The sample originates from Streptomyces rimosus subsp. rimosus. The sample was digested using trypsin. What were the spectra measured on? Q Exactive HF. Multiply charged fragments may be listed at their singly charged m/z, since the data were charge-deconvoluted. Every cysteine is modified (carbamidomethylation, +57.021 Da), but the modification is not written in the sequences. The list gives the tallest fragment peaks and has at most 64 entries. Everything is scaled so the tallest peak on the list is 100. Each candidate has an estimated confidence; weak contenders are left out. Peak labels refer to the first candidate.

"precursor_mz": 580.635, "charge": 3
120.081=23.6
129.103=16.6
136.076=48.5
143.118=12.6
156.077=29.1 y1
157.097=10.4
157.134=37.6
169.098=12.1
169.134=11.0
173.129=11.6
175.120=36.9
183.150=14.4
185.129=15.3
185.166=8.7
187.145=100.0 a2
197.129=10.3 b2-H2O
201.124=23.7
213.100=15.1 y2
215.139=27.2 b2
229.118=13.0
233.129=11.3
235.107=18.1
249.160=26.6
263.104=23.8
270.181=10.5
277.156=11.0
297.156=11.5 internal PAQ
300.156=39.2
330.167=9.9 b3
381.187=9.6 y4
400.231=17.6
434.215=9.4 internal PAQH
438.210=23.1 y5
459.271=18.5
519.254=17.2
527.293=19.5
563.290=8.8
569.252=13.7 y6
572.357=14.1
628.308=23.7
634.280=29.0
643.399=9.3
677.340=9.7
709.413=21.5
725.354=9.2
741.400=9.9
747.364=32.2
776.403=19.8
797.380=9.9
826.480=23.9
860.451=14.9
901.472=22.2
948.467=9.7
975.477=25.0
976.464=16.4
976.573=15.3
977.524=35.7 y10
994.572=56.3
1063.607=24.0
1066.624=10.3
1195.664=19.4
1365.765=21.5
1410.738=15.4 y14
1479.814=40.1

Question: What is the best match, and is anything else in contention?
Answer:
* TLDPAQHPVIVMGPAGH - 0.99

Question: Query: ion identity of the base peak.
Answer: m/z 187.145 is a2: the first 2 residues (TL), charge 1+, minus CO.

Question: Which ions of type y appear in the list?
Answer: y1, y2, y4, y5, y6, y10 and y14.

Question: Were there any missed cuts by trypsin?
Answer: No, none.